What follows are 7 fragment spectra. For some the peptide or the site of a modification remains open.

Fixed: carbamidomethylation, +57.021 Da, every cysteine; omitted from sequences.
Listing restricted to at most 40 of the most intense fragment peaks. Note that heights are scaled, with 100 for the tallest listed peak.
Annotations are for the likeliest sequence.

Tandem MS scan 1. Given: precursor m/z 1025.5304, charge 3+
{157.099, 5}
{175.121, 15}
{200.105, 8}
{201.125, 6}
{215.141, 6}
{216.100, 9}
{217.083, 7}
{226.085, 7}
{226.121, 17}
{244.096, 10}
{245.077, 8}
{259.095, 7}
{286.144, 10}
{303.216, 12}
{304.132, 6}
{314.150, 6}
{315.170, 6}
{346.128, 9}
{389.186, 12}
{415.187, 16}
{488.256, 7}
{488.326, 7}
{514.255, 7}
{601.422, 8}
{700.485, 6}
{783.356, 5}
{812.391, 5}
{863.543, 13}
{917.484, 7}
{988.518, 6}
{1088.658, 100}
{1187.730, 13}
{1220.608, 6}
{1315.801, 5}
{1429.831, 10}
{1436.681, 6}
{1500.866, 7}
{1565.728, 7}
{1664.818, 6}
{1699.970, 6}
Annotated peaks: none made
Sequence: unknown

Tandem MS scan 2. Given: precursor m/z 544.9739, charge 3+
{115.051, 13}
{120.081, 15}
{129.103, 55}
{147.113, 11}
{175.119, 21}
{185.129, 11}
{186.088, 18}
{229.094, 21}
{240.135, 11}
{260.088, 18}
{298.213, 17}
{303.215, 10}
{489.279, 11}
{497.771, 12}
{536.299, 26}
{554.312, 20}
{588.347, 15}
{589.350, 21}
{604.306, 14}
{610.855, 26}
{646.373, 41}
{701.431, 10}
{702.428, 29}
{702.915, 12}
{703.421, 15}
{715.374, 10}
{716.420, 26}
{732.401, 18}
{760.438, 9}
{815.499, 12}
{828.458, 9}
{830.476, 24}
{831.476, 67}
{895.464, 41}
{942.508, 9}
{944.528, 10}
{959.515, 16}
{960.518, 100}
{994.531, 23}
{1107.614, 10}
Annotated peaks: 175.12 y1 +R, 303.22 y2 +K, 489.28 y4 +GE, 604.31 y5 +D, 732.40 y6 +K, 895.46 y7 +Y, 994.53 y8 +V, 497.77 y8 2+, 1107.61 y9 +L, 554.31 y9 2+, 610.86 y10 2+ +L, 646.37 y11 2+ +A, 702.92 y12 2+ +I, 715.37 y6-NH3, 298.21 internal IAL, 703.42 y12 2+ iso1
Sequence: [+42.0106]-AN[+0.9840]IALLVYKDGEKR
Conf.: leaning, 80%
Could also be: [+42.0106]-ANIALLVYKDGEKR with an M+1 precursor, doubtful, 10%

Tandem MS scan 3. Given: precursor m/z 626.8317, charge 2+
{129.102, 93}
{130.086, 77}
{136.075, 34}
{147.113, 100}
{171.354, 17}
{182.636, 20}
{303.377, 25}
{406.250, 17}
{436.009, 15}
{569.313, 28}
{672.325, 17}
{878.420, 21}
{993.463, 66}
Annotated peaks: none made
Sequence: unassigned

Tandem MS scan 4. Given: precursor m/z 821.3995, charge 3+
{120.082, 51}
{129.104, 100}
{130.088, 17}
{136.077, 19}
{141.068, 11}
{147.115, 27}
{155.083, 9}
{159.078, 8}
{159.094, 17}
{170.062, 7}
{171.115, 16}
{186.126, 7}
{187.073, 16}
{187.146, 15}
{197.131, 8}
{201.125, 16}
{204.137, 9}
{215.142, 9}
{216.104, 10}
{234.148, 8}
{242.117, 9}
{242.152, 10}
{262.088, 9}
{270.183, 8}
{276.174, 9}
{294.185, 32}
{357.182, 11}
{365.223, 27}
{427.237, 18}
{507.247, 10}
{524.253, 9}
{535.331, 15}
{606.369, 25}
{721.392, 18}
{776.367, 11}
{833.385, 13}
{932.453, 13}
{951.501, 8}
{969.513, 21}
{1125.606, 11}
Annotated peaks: none made
Sequence: unknown

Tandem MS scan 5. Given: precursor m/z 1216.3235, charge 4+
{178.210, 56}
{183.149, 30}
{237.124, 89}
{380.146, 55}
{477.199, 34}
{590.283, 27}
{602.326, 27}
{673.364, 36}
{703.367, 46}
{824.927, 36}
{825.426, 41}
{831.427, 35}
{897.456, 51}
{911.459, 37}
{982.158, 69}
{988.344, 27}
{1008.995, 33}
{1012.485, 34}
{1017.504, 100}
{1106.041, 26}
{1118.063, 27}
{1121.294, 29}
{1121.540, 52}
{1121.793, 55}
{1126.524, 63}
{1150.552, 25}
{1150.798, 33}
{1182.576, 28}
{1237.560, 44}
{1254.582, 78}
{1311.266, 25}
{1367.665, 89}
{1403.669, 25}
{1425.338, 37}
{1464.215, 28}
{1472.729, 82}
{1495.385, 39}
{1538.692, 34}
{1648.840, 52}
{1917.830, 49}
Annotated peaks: none made
Sequence: no reliable match

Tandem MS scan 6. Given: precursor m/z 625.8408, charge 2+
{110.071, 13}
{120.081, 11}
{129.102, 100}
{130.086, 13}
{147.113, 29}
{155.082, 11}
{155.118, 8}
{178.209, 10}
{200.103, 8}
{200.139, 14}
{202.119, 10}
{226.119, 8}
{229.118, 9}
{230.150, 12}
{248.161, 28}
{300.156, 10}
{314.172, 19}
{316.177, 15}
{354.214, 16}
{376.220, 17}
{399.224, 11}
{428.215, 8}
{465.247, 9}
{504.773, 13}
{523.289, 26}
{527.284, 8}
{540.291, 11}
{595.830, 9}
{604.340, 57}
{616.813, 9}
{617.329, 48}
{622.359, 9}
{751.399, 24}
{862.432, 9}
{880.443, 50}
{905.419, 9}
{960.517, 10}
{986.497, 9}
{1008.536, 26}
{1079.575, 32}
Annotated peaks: none made
Sequence: no reliable match

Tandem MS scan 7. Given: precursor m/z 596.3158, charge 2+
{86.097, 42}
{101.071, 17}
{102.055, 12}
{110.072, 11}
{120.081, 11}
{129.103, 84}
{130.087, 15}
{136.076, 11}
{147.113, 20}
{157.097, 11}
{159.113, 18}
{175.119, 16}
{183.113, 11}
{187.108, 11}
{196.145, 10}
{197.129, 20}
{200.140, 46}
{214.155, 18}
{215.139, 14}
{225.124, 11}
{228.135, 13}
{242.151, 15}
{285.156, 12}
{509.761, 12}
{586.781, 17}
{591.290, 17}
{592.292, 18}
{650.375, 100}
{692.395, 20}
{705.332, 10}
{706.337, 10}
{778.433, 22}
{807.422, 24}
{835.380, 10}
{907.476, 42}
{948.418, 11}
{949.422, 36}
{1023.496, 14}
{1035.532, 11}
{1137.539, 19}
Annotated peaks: 147.11 y1 +K, 650.38 y5, 778.43 y6 +Q, 907.48 y7 +E, 285.16 b2 +[+42.0106]-KN, 129.10 y1-H2O, 130.09 y1-NH3, 101.07 imm Q, 102.06 imm E, 120.08 imm F
Sequence: [+42.0106]-KNEQNNKFK
Conf.: fairly confident, 85%
Theoretical neutral mass: 1190.6044 Da
Residues the ladder does not order: K1-N2, N5-F8

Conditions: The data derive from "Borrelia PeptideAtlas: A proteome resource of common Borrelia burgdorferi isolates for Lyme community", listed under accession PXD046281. Organism(s): Borreliella burgdorferi. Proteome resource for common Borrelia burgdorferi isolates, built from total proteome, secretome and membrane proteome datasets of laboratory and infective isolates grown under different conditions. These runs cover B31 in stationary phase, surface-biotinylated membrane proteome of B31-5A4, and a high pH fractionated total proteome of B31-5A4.